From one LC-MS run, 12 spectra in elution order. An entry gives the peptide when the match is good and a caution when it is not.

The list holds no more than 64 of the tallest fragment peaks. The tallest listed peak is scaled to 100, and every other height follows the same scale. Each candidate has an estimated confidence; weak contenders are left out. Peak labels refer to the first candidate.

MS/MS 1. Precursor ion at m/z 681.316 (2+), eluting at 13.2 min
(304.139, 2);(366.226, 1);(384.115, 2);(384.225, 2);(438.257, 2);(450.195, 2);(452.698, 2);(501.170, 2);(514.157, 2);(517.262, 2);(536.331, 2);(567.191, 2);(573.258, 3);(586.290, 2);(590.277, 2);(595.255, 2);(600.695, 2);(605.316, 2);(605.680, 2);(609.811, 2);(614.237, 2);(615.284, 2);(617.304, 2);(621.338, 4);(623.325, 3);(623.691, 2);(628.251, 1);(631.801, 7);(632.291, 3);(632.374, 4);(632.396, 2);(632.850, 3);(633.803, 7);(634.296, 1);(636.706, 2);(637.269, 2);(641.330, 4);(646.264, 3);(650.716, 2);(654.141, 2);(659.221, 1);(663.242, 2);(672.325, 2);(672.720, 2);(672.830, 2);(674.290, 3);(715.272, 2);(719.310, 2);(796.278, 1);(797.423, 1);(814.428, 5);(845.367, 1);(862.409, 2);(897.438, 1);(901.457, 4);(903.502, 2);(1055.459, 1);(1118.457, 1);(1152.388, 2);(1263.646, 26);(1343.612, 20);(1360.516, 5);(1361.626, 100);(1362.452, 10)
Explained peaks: 384.23: y4-H2O | 517.26: y5 | 634.30: b6-H3PO4 | 814.43: y8 | 845.37: b7 | 862.41: b8-H3PO4 | 901.46: y9 | 1118.46: b10
Assignment: RS(+79.97)HSPSIDGTPK
Est. probability: 0.55
Next best: RSHS(+79.97)PSIDGTPK (prob. 0.35)
Species: Homo sapiens

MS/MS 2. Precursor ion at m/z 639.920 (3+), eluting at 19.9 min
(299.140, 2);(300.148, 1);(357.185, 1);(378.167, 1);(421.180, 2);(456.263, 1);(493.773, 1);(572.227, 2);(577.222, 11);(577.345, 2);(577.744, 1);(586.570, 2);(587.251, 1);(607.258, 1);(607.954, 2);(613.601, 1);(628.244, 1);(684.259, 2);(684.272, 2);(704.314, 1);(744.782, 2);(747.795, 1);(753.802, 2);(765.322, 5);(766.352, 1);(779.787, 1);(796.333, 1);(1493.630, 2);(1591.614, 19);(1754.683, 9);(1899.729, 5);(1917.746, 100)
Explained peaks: 299.14: a2 | 378.17: int. VDY | 577.22: y8++ | 607.26: precursor-H3PO4+++ | 684.27: y10++ | 765.32: b6 | 1591.61: y12 | 1754.68: y13 | 1917.75: precursor
Assignment: YYSHVDYRDY(+79.97)DEGR
Est. probability: 0.65
Next best: YYSHVDY(+79.97)RDYDEGR (prob. 0.25)
Species: Homo sapiens

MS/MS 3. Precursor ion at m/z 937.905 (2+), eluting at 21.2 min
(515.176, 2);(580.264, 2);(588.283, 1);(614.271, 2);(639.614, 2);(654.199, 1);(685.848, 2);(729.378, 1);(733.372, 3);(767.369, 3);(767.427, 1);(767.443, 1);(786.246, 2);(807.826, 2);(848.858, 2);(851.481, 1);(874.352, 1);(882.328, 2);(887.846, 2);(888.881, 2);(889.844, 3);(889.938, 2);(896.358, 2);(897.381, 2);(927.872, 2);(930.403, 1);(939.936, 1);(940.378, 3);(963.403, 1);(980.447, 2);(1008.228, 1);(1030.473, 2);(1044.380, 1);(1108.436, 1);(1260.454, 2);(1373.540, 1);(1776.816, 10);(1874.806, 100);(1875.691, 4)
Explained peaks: 729.38: b7 | 767.37: y6 | 896.36: b8 | 1108.44: b10 | 1874.81: precursor
Assignment: GSQNSRVS(+79.97)PDFTQESR
Est. probability: 0.35
Next best: GS(+79.97)QNSRVSPDFTQESR (prob. 0.15); GSQNS(+79.97)RVSPDFTQESR (prob. 0.10); another sequence or form (prob. 0.40)

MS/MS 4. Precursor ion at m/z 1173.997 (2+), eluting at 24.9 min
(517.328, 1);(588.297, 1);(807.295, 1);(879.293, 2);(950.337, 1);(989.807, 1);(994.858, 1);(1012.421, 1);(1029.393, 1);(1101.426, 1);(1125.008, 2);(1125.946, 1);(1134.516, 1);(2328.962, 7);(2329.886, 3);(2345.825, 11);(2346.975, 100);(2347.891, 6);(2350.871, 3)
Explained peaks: 517.33: y5 | 950.34: b16-H2O++ | 1029.39: b8-H3PO4 | 1125.01: precursor-H3PO4++ | 2346.98: precursor
Assignment: EYIEHC(+57.02)NT(+79.97)PTTDSDSSIAVK
Est. probability: 0.20
Next best: EYIEHC(+57.02)NTPTTDS(+79.97)DSSIAVK (prob. 0.10); EYIEHC(+57.02)NTPTTDSDS(+79.97)SIAVK (prob. 0.10); EYIEHC(+57.02)NTPTT(+79.97)DSDSSIAVK (prob. 0.05); another sequence or form (prob. 0.55)

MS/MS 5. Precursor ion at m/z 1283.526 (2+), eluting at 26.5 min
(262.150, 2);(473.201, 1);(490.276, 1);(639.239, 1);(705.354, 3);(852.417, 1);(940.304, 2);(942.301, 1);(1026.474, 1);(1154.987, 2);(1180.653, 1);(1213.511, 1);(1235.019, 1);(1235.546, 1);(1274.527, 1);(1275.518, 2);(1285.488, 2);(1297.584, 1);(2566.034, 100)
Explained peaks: 262.15: y2 | 473.20: b5 | 705.35: y6 | 852.42: y7 | 940.30: b9 | 1026.47: y9 | 1154.99: y22++ | 1274.53: precursor-H2O++ | 1297.58: y12 | 2566.03: precursor
Assignment: AADSQNS(+79.97)GEGNTGAAESSFSQEVSR
Est. probability: 0.80
Next best: AADSQNSGEGNT(+79.97)GAAESSFSQEVSR (prob. 0.05); AADS(+79.97)QNSGEGNTGAAESSFSQEVSR (prob. 0.05)
Species: Homo sapiens

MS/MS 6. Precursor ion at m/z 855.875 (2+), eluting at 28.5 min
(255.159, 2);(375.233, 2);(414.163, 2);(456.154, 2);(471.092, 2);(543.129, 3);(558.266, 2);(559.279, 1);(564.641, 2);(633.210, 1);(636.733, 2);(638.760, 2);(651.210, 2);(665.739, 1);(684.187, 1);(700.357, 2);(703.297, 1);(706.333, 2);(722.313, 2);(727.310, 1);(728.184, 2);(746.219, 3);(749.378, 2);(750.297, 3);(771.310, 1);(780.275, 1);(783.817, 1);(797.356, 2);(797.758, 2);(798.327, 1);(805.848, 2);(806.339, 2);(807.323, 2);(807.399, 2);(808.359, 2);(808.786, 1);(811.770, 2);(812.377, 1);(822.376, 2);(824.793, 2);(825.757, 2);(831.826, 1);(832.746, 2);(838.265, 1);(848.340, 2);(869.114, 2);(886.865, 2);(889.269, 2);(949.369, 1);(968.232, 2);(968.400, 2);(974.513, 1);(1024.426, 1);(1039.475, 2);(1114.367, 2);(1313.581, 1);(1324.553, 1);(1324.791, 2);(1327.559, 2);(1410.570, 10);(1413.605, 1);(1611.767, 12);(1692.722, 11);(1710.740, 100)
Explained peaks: 558.27: b6 | 812.38: b10-H3PO4 | 968.40: y8 | 1313.58: y15-H3PO4 | 1324.55: y14 | 1710.74: precursor
Assignment: WISGGGGGAS(+79.97)PEEAVEK
Est. probability: 0.90
Intensity explained: 45%; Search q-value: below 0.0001; Species: Homo sapiens

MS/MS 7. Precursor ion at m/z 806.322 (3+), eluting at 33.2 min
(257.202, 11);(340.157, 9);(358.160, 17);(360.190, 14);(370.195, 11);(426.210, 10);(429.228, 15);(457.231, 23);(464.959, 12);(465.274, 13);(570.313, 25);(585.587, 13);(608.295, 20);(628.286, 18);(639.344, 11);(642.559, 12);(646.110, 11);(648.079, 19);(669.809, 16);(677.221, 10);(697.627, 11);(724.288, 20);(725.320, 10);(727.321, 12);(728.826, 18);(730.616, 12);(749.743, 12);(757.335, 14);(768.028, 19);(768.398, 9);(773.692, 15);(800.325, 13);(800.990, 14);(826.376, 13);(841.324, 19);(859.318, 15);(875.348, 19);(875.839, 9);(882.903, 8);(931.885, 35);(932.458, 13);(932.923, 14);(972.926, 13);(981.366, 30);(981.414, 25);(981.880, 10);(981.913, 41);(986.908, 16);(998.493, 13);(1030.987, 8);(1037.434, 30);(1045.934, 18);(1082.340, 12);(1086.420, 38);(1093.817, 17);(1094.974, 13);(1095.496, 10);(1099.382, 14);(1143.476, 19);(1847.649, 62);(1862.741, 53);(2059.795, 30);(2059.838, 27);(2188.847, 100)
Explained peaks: 358.16: b3 | 457.23: b4 | 570.31: b5 | 628.29: y10++ | 669.81: y11-H3PO4++ | 727.32: y12-H3PO4++ | 800.33: precursor-H2O+++ | 875.35: y14-H3PO4++ | 931.89: y15-H3PO4++ | 981.37: b8 | 981.41: y16-H3PO4++ | 981.91: y16-H3PO4++ M+1 | 1045.93: y17-H3PO4++ | 1086.42: y17-NH3++ | 1847.65: y14 | 1862.74: y15-H3PO4 | 2059.80: y16 | 2188.85: y17
Assignment: DIEVLS(+79.97)EDT(+79.97)DYEEDEVTKK
Est. probability: 0.70
Next best: DIEVLSEDTDY(+79.97)EEDEVT(+79.97)KK (prob. 0.10); DIEVLS(+79.97)EDTDYEEDEVT(+79.97)KK (prob. 0.10); another sequence or form (prob. 0.10)
Species: Homo sapiens

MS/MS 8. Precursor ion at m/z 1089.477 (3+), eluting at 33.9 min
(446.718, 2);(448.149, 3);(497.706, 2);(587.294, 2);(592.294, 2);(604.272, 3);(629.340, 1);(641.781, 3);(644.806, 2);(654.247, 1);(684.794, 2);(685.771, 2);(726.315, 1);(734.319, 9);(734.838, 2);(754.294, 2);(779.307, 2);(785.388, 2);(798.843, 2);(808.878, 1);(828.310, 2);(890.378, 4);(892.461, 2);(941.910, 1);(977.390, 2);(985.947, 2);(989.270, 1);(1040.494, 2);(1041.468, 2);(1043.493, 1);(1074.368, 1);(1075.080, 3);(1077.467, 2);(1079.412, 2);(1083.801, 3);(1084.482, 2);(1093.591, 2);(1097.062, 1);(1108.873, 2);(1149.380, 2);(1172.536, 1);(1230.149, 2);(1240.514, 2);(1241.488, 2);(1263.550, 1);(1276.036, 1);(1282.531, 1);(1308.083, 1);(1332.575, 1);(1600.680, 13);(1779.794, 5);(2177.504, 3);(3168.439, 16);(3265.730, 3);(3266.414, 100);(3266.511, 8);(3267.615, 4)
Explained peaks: 497.71: b9-H2O++ | 604.27: y5 | 641.78: b12-NH3++ | 644.81: b13-H3PO4++ | 684.79: b13-H2O++ | 890.38: y16++ | 1083.80: precursor-NH3+++ | 1084.48: y20++ | 1282.53: b12-NH3 | 1308.08: y25++ | 1779.79: y16
Assignment: RNS(+79.97)VDTATSSSLSTPSEPLS(+79.97)PTSSLGEERN
Est. probability: 0.15
Next best: RNS(+79.97)VDTATSSSLSTPSEPLSPTS(+79.97)SLGEERN (prob. 0.05); RNS(+79.97)VDTATSSSLSTPSEPLSPTSS(+79.97)LGEERN (prob. 0.05); another sequence or form (prob. 0.75)

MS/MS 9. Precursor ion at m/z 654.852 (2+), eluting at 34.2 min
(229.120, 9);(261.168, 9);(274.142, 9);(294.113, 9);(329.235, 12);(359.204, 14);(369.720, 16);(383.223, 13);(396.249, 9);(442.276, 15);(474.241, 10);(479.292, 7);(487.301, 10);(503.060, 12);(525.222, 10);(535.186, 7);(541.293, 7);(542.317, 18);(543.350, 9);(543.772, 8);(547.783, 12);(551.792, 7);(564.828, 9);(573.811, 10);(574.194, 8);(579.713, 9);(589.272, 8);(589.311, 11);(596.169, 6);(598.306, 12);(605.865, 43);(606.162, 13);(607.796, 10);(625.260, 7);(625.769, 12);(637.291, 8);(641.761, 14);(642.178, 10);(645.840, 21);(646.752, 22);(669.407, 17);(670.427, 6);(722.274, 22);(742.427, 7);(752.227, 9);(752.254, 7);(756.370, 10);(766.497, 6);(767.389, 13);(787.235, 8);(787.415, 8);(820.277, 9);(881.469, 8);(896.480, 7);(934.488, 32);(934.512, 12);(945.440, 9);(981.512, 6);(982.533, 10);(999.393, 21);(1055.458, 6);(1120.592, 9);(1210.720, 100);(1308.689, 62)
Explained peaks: 229.12: b2 | 442.28: y8-H3PO4++ | 487.30: y4 | 542.32: b5 | 589.31: y10-H2O++ | 598.31: y10++ | 605.87: precursor-H3PO4++ | 645.84: precursor-H2O++ | 669.41: y6-H3PO4 | 767.39: y6 | 981.51: y8 | 1308.69: precursor
Assignment: LDVTILS(+79.97)PSRK
Est. probability: 0.95
Next best: LDVTILSPS(+79.97)RK (prob. 0.05)
Intensity explained: 27%; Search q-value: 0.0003; Species: Homo sapiens

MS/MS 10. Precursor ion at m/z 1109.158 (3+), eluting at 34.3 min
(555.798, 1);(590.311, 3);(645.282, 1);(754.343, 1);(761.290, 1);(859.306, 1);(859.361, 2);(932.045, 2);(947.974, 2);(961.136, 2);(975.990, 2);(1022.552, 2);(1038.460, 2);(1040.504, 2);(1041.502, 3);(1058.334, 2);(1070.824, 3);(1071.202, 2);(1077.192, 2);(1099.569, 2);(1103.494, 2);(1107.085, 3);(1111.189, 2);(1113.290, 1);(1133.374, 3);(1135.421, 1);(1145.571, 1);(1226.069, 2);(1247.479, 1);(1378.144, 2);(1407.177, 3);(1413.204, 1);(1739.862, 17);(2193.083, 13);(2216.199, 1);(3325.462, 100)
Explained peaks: 555.80: b10++ | 590.31: b11-H2O++ | 1040.50: b20++ | 1133.37: y10 | 1145.57: b22++ | 1739.86: b16 | 2193.08: b21 | 3325.46: precursor
Assignment: KYTELPHGAISEDQAVGPADIPC(+57.02)DS(+79.97)TGQTST
Est. probability: 0.15
Next best: KYTELPHGAISEDQAVGPADIPC(+57.02)DSTGQTS(+79.97)T (prob. 0.15); KYTELPHGAISEDQAVGPADIPC(+57.02)DSTGQT(+79.97)ST (prob. 0.10); KYTELPHGAISEDQAVGPADIPC(+57.02)DST(+79.97)GQTST (prob. 0.10); another sequence or form (prob. 0.50)

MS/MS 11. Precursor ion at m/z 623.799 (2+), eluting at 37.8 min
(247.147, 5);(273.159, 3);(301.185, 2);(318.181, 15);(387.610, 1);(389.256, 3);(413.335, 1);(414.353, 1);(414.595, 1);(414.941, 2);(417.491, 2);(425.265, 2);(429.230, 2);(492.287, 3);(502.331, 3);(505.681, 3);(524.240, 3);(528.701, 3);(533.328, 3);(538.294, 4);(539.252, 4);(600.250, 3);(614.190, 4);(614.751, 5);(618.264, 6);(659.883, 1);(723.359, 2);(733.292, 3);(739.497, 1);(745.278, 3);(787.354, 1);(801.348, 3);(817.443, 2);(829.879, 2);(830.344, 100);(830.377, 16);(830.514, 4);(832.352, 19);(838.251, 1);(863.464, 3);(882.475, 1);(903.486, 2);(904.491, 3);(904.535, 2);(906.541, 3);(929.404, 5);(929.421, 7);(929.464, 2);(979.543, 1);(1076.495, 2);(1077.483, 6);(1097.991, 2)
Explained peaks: 318.18: b3 | 600.25: y4-H2O | 618.26: y4 | 733.29: y5 | 830.34: y6 | 929.42: y7
Assignment: AVFVPDIY(+79.97)SR
Est. probability: 0.95
Intensity explained: 47%; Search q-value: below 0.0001; Species: Homo sapiens

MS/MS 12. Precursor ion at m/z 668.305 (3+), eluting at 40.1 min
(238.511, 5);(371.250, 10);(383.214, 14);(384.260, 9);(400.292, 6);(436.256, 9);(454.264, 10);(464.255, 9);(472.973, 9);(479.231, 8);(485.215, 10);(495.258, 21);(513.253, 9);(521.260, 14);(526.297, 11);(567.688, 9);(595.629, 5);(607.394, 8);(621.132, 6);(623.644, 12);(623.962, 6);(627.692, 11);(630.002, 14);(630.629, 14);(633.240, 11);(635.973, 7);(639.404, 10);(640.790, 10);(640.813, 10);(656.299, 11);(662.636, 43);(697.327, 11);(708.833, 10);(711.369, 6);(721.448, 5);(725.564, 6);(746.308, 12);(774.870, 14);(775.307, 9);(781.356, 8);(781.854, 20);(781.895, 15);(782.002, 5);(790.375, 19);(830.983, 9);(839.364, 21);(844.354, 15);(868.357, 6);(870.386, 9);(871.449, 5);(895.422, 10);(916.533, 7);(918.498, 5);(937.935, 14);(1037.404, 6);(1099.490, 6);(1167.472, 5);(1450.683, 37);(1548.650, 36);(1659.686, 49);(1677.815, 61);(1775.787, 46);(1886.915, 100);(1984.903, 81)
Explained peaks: 383.21: y3 | 485.22: y7++ | 495.26: b5-NH3 | 633.24: y9++ | 640.79: y10-H3PO4++ | 662.64: precursor-NH3+++ | 697.33: y11-H3PO4++ | 746.31: y11++ | 868.36: y6 | 937.94: y15++ | 1167.47: y9-H3PO4 | 1450.68: y12-H3PO4 | 1548.65: y12 | 1659.69: y13-NH3 | 1677.82: y14-H3PO4 | 1775.79: y14
Assignment: QVVQGLLS(+79.97)ETY(+79.97)LEAHR
Est. probability: 0.50
Next best: QVVQGLLS(+79.97)ET(+79.97)YLEAHR (prob. 0.45)
Species: Homo sapiens

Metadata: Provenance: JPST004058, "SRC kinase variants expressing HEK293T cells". Taxonomy: Homo sapiens. Sample details: strain: HEK293T; material: cell lysate; extract: TiO2 phosphopeptide enrichment. The peptides come from proteins digested with trypsin.